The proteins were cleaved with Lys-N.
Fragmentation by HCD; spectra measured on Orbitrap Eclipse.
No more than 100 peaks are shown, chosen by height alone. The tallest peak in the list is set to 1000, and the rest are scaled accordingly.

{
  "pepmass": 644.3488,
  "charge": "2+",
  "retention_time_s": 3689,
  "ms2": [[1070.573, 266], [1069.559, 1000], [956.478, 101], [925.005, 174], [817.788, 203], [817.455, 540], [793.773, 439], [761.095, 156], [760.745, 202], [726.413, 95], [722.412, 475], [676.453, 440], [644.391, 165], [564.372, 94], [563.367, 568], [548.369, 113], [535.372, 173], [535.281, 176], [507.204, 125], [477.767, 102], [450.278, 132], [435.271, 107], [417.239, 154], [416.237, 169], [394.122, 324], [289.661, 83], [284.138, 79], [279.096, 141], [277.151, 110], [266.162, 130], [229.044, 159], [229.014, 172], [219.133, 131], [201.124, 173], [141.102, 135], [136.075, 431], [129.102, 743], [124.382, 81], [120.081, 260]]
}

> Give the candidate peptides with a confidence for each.
KHALIIYDDLS
Reliability: 0.99
Competing matches: n/a

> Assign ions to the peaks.
m/z 136.075: immonium Y
m/z 201.124: y2-H2O
m/z 219.133: y2
m/z 266.162: b2
m/z 394.122: int. YDD
m/z 435.271: int. HALI
m/z 450.278: b4
m/z 477.767: b8++
m/z 507.204: int. IYDD
m/z 535.281: b9++
m/z 563.367: b5
m/z 564.372: b5 isotope
m/z 676.453: b6
m/z 1069.559: b9

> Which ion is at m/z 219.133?
m/z 219.133 is assigned as y2, that is, the last 2 residues (LS), charge 1+.

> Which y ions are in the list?
y2.

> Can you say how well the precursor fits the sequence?
Error -3.1 ppm vs. calculated m/z 644.3508.

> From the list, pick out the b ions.
b2, b4, b5, b6, b8 and b9.